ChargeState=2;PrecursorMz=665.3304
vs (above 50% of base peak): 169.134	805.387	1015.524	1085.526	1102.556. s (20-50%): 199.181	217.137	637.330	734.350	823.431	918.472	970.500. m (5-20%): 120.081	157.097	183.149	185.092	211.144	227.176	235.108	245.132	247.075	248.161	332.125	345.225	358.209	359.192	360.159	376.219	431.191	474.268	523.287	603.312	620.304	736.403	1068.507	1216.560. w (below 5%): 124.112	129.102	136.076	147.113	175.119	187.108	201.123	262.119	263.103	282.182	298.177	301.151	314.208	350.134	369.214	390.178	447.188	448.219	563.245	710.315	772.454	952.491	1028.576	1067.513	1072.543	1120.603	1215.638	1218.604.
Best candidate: LMDFSVNFQTK
P(correct): 99%
Could also be: none close
Molecular formula: C60H92N14O18S
Error: +2.1 ppm
Backbone bonds with an ion: 10 of 10
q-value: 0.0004
Neutral mass: 1328.646 Da
Annotated peaks: {"147.11": "y1", "248.16": "y2", "376.22": "y3", "523.29": "y4", "637.33": "y5", "736.40": "y6", "823.43": "y7", "970.50": "y8", "1085.53": "y9", "1216.56": "y10", "245.13": "b2", "360.16": "b3", "129.10": "y1-H2O", "358.21": "y3-H2O", "359.19": "y3-NH3", "620.30": "y5-NH3", "952.49": "y8-H2O", "1067.51": "y9-H2O", "1068.51": "y9-NH3", "217.14": "a2", "301.15": "internal SVN", "332.13": "internal DFS-H2O", "350.13": "internal DFS", "390.18": "internal NFQ", "448.22": "internal FSVN", "120.08": "Imm-F"}

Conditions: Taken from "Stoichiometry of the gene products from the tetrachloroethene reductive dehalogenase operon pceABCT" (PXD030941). Enzymatic digestion was performed using trypsin. What were the spectra measured on? Orbitrap Exploris 480.